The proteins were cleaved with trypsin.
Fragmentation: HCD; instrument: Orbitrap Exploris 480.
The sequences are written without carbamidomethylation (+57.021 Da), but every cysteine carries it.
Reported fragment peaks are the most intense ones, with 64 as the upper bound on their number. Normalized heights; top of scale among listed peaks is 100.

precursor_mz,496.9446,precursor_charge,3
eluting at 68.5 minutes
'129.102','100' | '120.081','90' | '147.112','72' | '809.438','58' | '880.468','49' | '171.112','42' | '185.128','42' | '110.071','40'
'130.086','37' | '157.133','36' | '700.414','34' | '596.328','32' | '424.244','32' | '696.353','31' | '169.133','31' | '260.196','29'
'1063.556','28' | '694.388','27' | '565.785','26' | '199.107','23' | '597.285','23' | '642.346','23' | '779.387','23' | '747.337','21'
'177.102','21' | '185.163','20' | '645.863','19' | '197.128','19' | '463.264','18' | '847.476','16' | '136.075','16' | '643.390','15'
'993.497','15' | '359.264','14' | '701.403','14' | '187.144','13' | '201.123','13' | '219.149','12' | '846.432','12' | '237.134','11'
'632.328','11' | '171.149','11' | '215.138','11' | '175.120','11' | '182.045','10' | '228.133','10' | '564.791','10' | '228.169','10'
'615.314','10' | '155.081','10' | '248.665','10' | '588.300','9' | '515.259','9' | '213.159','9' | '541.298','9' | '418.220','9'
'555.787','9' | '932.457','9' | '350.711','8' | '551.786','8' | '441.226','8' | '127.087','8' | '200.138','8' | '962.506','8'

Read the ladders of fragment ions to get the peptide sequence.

Since the precursor at m/z 496.9446 has charge 3+, its neutral mass is 1487.812 Da.

Stepping through the y ions from the C-terminus, beginning from water plus a proton (19.018):
y1 147.112: +128.094 = K
y2 260.196: +113.084 = L/I
y3 359.264: +99.068 = V
y5 643.390: +284.126 = a gap that may be F + H (this step gives no order)
y6 700.414: +57.024 = G
y7 847.476: +147.062 = F
y8 962.506: +115.030 = D
y9 1063.556: +101.050 = T
From the last y ion up to MH+: 425.26 = a stretch of undetermined residues

Here is the b series, read from the N-terminus and starting from a proton (1.007):
b2 199.107: +198.100 = a gap that may be P + T (this step gives no order)
b ion 642.346: +443.239 = a stretch of undetermined residues
b ion 846.432: +204.086 = a gap that may be F + G (this step gives no order)
b ion 993.497: +147.065 = F

Joining the ladders at b 199.107 and y 1063.556: 227.16 = a gap that may be K + V (this step gives no order)
Joining the ladders at b 993.497 and y 359.264: 137.07 = H

From these steps alone: <gap 198.100><gap 227.16>TDFGFHVLK. Read L as L or I.

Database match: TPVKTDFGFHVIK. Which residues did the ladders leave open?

The gap of 198.100 is TP, calculated 198.100.
The gap of 227.16 is VK, calculated 227.163.
Calculated mass 1487.814 Da; observed 1487.812 Da.

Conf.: 0.99
Ion assignments:
mz,ion
110.071,H immonium
120.081,F immonium
129.102,y1-18
130.086,y1-17
147.112,y1
169.133,internal-PV-28
171.112,a2
185.163,internal-VI-28
197.128,internal-PV
199.107,b2
213.159,internal-VI
228.169,internal-VK
237.134,internal-HV
248.665,y4^2
260.196,y2
350.711,y6^2
359.264,y3
424.244,y7^2
441.226,internal-GFHV
463.264,y12^3
541.298,internal-PVKTD
565.785,b10^2
596.328,y10^2
615.314,b11^2
642.346,b6
643.390,y5
645.863,y11^2
694.388,y12^2
700.414,y6
846.432,b8
847.476,y7
962.506,y8
993.497,b9
1063.556,y9